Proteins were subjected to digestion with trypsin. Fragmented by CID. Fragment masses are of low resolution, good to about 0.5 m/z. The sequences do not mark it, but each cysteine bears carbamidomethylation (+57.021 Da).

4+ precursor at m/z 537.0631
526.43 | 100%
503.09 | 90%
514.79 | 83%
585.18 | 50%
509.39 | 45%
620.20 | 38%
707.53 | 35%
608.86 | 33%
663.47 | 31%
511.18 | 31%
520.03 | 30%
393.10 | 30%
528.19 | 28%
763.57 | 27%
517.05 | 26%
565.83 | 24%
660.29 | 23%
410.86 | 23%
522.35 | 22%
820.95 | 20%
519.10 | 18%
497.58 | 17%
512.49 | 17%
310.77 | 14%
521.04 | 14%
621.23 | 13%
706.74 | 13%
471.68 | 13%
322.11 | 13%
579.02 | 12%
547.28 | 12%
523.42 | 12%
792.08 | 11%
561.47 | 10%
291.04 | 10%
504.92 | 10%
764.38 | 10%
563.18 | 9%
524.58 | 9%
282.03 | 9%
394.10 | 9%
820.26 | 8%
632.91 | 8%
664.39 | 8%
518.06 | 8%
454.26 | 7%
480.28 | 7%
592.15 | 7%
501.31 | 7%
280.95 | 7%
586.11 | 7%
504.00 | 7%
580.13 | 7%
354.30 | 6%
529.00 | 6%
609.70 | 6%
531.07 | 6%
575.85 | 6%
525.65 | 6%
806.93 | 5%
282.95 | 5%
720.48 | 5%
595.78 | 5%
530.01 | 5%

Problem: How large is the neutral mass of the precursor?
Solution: Subtract 1.00728 from the m/z and multiply the result by 4: 2144.223 Da.

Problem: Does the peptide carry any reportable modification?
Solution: None to report.

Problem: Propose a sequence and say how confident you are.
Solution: LRPVAGLLSSRDFLGGLAFR - almost certain, 99%

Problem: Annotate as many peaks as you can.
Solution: 310.77 y6 2+, 322.11 y2, 354.30 b7 2+, 393.10 y3, 394.10 y3 13C, 410.86 b8 2+, 454.26 b9 2+, 509.39 b14 3+ or a5, 563.18 y5, 575.85 b11 2+, 585.18 b17 3+, 608.86 b18 3+, 620.20 y6 or y11 2+, 663.47 y12 2+, 706.74 b13 2+, 707.53 b7, 763.57 b14 2+, 792.08 b15 2+

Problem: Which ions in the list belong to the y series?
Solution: y2, y3, y5, y6 and y12.

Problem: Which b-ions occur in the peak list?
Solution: b7, b8, b9, b11, b13, b14, b15, b17 and b18.